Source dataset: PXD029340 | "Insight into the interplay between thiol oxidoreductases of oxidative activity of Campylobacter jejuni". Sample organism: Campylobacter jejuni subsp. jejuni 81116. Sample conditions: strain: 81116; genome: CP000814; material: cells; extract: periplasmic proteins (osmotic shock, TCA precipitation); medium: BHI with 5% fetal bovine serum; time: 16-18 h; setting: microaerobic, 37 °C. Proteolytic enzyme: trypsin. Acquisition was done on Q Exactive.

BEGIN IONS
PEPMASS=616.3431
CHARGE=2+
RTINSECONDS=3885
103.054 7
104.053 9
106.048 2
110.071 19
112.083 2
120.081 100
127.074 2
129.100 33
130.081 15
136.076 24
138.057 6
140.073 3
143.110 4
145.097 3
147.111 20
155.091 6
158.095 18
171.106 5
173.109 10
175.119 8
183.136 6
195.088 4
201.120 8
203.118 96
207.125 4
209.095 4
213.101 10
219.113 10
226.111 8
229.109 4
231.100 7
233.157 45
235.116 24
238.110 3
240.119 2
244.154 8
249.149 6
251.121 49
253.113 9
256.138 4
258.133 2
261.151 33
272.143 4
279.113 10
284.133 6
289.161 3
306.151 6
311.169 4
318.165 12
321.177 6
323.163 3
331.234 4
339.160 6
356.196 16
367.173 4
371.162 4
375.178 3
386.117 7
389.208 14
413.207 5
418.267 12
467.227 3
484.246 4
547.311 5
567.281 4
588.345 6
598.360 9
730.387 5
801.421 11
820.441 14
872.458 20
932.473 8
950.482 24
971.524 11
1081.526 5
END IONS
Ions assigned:
mz,ion
147.111,y1 +K
261.151,y2 +N
389.208,y4 +AG
801.421,y8
872.458,y9 +A
730.387,b7
971.524,b10 +IAG
129.100,y1-H2O
371.162,internal-AANN
120.081,immonium F
Sequence: LFVAANNIAGNK
P(correct): 99%
Modified residues: none
Bond coverage: 6 of 11
Residues whose order the peaks leave open: L1-V3, A5-N7, A9-G10